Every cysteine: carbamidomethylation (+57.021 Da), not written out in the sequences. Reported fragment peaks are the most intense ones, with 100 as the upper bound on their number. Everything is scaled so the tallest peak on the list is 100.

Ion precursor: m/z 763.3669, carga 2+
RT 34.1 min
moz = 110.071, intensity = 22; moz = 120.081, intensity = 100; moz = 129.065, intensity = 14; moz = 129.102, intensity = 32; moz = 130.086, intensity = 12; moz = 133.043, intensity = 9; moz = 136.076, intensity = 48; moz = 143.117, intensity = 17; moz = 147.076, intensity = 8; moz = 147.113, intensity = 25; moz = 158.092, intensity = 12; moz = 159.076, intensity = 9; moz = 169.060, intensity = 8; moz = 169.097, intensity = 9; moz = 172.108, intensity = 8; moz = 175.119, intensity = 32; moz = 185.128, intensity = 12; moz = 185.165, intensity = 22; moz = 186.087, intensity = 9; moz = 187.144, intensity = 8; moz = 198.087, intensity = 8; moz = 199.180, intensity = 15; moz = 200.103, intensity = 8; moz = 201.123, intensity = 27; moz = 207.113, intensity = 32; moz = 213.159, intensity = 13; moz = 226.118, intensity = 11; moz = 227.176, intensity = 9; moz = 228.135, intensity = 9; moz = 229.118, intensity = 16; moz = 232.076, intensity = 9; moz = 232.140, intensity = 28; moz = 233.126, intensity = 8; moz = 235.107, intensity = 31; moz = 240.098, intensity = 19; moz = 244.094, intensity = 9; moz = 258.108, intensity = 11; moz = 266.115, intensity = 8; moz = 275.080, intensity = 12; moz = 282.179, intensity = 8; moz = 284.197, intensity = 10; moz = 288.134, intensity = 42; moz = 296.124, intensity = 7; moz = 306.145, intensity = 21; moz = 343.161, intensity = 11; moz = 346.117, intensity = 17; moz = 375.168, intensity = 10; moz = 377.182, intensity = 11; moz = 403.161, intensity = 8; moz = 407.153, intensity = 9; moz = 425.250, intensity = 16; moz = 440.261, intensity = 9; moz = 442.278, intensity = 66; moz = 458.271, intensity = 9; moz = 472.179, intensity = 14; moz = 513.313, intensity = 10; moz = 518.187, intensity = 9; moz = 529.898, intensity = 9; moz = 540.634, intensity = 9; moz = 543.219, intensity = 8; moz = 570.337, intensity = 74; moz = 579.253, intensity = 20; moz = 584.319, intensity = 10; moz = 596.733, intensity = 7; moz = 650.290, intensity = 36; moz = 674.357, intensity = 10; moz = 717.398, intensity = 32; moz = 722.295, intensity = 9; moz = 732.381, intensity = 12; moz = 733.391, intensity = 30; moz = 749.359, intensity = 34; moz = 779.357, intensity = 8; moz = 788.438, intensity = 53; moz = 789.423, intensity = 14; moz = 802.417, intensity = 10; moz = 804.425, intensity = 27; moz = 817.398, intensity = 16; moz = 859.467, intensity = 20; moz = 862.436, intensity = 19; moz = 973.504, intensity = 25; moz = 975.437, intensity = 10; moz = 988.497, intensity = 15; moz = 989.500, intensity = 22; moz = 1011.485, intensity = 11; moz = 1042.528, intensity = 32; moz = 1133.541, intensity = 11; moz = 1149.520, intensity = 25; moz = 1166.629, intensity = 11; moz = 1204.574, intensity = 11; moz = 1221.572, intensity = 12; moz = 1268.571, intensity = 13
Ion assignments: no assignments
Peptide: no confident match
Neutral mass: 1524.719 Da

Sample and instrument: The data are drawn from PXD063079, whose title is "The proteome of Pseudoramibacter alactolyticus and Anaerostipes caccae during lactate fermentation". Organisms in this study: Anaerostipes caccae and Pseudoramibacter alactolyticus. Sample details: material: cells; time: mid-exponential phase. The peptides come from proteins digested with trypsin. Instrument = Q Exactive; fragmentation = HCD.